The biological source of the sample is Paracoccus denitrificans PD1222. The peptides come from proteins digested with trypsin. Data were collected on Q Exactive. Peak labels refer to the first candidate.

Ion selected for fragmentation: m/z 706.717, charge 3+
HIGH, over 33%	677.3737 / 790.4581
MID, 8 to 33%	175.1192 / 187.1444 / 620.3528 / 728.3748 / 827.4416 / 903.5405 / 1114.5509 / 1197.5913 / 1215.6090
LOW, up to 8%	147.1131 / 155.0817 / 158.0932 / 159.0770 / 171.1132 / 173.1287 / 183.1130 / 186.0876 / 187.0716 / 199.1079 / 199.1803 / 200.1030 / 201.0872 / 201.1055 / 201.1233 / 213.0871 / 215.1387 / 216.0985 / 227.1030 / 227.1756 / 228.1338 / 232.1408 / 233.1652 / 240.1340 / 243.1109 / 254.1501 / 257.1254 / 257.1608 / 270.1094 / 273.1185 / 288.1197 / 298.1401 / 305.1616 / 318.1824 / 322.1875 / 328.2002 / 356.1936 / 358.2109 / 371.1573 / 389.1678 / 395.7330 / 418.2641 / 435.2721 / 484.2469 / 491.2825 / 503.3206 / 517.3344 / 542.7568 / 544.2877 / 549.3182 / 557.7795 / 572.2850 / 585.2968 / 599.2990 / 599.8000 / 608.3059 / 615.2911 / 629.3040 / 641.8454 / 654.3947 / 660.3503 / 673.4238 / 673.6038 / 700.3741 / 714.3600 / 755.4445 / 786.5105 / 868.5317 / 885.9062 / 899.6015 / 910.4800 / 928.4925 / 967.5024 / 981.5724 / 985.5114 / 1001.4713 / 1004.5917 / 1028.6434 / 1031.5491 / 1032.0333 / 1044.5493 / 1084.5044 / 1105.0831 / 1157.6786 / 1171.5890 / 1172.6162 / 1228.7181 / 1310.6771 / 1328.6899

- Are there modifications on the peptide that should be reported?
  None.

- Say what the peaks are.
  y1+ +R = 175.12; y2+ +F = 322.19; y3+ +I = 435.27; y4+ +N = 549.32; y5+ +A = 620.35; y6+ +G = 677.37; y7+ +I = 790.46; y7++ = 395.73; y8+ +I = 903.54; y9+ +T = 1004.59; b2+ +IS = 201.12; b5+ +AYH = 572.29; b6+ +G = 629.30; b7+ +V = 728.37; b8+ +V = 827.44; b9+ +T = 928.49; b10+ +G = 985.51; b11+ +E = 1114.55; b11++ = 557.78; b12+ +T = 1215.61; b12++ = 608.31; b13+ +I = 1328.69; y1-NH3+ = 158.09; y2-NH3+ = 305.16; y6-NH3+ = 660.35; b2-H2O+ = 183.11; b3-H2O+ = 254.15; b9-H2O+ = 910.48; b10-H2O+ = 967.50; b12-H2O+ = 1197.59; b12-H2O++ = 599.30; b13-H2O+ = 1310.68; a2+ = 173.13; a5+ = 544.29; a7+ = 700.37; int SA = 159.08; int IG = 171.11; int AN = 186.09; int GE = 187.07; int TI-CO = 187.14; int II-CO = 199.18; int TI = 215.14; int II = 227.18; int NI = 228.13; int GAN = 243.11; int TGE-H2O = 270.11; int TGE = 288.12; int IGAN = 356.19; int TGET = 389.17; b12-H2O++ M+1 = 599.80

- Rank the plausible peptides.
  ISAYHGVVTGETIIGANIFR (0.99)
Probable co-eluting peptide: MPTGGGIFGGQTHSQSPEALLTHVTGLK (4+), giving y1+ = 147.11; y4+ = 418.26; y5+ = 517.33; y6+ = 654.39; y7+ = 755.44; y8+ = 868.53